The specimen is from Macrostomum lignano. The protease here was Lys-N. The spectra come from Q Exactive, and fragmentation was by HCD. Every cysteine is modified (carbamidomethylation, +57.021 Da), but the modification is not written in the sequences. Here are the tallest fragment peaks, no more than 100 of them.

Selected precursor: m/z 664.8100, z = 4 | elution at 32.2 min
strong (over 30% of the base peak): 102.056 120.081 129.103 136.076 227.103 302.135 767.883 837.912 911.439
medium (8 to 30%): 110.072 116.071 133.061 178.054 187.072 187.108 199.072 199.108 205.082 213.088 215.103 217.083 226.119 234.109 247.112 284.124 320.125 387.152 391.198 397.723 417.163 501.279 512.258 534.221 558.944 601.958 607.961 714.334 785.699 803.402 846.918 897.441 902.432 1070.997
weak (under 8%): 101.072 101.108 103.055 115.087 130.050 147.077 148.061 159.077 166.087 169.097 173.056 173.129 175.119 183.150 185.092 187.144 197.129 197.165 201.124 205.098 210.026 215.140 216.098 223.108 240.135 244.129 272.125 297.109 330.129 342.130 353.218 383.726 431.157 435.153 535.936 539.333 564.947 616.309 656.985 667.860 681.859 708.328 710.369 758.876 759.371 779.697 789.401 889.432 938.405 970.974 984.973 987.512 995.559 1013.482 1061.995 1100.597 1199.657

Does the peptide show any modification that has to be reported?
Negative.

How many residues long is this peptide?
It contains 24 residues.

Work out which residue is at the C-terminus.
Glycine [G].

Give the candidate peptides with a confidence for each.
KRTDRHPPCTLGDASEFGDVDPEG
Certainty: 99%

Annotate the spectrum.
{"y2": 205.082, "y3": 302.135, "y4": 417.163, "b4": 501.279, "b6 2+": 397.723, "b11 2+": 681.859, "b12 2+": 710.369, "b13 2+": 767.883, "b13 3+": 512.258, "b14 2+": 803.402, "b14 3+": 535.936, "b15 2+": 846.918, "b15 3+": 564.947, "b16 2+": 911.439, "b16 3+": 607.961, "b17 2+": 984.973, "b17 3+": 656.985, "b18 2+": 1013.482, "b19 2+": 1070.997, "b19 3+": 714.334, "b21 3+": 785.699, "y2-H2O": 187.072, "y3-H2O": 284.124, "b10-H2O 2+": 616.309, "b13-H2O 2+": 758.876, "b13-NH3 2+": 759.371, "b15-H2O 2+": 837.912, "b16-H2O 2+": 902.432, "b19-H2O 2+": 1061.995, "a1": 101.108, "int. AS": 159.077, "int. GD": 173.056, "int. DP-CO": 185.092, "int. DV-CO": 187.108, "int. TL-CO": 187.144, "int. TL-H2O": 197.129, "int. TD-H2O": 199.072, "int. PE-CO": 199.108, "int. FG": 205.098, "int. DP": 213.088, "int. DV": 215.103, "int. TL": 215.140, "int. TD": 217.083, "int. PE": 227.103, "int. GDV": 272.125, "int. FGD": 320.125, "int. DVD": 330.129, "int. DPE": 342.130, "int. GDVD": 387.152, "imm. E": 102.056, "imm. H": 110.072, "imm. F": 120.081}

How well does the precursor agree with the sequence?
m/z calculated: 664.8069. Resulting error: +4.7 ppm.